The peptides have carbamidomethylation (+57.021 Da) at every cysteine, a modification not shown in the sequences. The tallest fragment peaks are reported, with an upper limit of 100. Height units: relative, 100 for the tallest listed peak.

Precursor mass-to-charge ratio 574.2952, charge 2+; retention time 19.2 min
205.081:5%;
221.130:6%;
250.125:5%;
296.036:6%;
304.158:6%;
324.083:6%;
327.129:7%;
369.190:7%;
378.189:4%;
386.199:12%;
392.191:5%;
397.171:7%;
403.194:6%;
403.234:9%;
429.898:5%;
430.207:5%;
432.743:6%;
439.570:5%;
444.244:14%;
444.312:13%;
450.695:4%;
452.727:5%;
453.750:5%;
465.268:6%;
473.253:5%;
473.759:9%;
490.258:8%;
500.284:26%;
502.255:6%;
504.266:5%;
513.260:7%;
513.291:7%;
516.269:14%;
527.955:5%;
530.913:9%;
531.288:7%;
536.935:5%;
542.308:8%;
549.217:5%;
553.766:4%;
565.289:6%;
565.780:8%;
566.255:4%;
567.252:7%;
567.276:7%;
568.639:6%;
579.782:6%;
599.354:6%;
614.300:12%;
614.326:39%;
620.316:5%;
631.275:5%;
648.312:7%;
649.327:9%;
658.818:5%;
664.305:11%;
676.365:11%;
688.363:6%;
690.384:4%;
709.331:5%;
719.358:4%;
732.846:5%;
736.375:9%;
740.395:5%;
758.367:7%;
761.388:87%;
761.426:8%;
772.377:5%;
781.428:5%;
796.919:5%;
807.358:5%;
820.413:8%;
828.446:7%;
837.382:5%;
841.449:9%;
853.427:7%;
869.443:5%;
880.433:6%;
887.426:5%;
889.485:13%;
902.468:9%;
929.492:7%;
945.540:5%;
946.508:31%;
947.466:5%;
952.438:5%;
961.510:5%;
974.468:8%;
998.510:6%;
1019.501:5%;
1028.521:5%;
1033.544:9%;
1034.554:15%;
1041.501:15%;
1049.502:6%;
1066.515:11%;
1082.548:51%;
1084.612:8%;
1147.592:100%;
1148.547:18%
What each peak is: 369.190 b(4)-H2O, 386.199 y(3)-NH3, 403.234 y(3), 473.759 y(8)^2, 500.284 y(4), 565.289 parent-H2O^2, 565.780 parent-NH3^2, 614.326 y(5), 620.316 a(6), 648.312 b(6), 761.388 y(6), 889.485 y(7), 929.492 y(8)-NH3, 946.508 y(8), 1033.544 y(9), 1147.592 parent
Sequence: NSGKFNPLDR - 99%
Calculated mass: 1146.5782 Da
Explained intensity: 38%
Bonds covered: 7 of 9
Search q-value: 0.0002
Protein's organism: Escherichia coli

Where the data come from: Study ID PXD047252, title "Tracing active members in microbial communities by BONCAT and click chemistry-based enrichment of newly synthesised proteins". The study covers Saccharomyces cerevisiae and Escherichia coli str. K-12 substr. W3110. Sample conditions: extract: newly synthesised protein eluate (amino acid-blocked streptavidin beads). Proteins were digested with trypsin. Acquisition was done on Bruker Daltonics timsTOF series.